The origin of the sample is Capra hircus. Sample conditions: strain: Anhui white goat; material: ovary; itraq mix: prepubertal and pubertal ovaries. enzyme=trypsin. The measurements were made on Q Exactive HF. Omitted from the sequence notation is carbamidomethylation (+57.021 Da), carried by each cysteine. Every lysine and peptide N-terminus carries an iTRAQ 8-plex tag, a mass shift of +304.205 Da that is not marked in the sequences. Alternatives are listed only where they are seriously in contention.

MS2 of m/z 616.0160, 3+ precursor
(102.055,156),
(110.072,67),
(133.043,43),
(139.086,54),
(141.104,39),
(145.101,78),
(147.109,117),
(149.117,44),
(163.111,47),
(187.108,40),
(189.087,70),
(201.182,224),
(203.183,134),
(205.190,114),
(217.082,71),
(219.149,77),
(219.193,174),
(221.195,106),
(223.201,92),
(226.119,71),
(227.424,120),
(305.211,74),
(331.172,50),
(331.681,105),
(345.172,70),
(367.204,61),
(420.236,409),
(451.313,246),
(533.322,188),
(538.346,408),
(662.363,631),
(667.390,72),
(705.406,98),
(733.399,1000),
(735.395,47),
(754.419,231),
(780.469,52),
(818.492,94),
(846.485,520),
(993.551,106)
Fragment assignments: y1 at 451.31 | y2 at 538.35 | y3 at 667.39 | y4 at 754.42 | b1 at 420.24 | b2 at 533.32 | b3 at 662.36 | b4 at 733.40 | b5 at 846.49 | b6 at 993.55 | a4 at 705.41 | a5 at 818.49 | VS internal at 187.11 | SE-CO internal at 189.09 | SE internal at 217.08 | imm E at 102.06 | whole tag at 305.21
First choice: DIEALFVSESK
Probability: 0.99
Competing matches: -
Molecular formula: C69[13C]14H136N18[15N]2O26; Precursor mass error: -4.5 ppm; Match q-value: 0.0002; Measured neutral mass: 1845.026 Da; Residues the ladder does not order: none